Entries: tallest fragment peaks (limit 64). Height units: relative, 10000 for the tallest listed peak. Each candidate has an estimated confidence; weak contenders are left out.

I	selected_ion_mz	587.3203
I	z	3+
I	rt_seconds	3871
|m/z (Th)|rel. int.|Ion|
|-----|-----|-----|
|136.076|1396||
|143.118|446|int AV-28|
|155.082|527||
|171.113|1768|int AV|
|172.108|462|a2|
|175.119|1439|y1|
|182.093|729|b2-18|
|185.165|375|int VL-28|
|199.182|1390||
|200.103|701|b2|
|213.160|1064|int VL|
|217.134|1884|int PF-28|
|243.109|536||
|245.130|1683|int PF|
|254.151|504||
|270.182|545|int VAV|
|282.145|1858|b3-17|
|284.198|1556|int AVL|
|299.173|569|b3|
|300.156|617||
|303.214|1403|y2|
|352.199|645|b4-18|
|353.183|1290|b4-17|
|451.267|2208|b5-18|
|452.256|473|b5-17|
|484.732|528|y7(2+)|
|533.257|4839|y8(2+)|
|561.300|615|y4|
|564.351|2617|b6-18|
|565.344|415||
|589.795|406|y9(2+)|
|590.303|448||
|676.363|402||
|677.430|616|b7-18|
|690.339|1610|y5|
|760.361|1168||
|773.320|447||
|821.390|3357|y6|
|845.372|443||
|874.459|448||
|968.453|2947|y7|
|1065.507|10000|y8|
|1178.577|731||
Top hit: QAVAVLLPFMEEEKR
Confidence in the match: firm
PTMs: none
Molecular formula: C79H130N20O23S
Error: +3.0 ppm
Bond coverage: 10 of 14
Protein: Methionine synthase (metH, Q57FI9)
Protein positions: 746-760
Residues the ladder does not order: Q1-A2, A4-L6

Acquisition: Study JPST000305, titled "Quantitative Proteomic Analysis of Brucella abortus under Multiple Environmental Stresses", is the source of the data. The material is from Brucella abortus. Recorded for this sample: strain: 104-M; material: cells. The proteins underwent trypsin digestion. MS used: Q Exactive.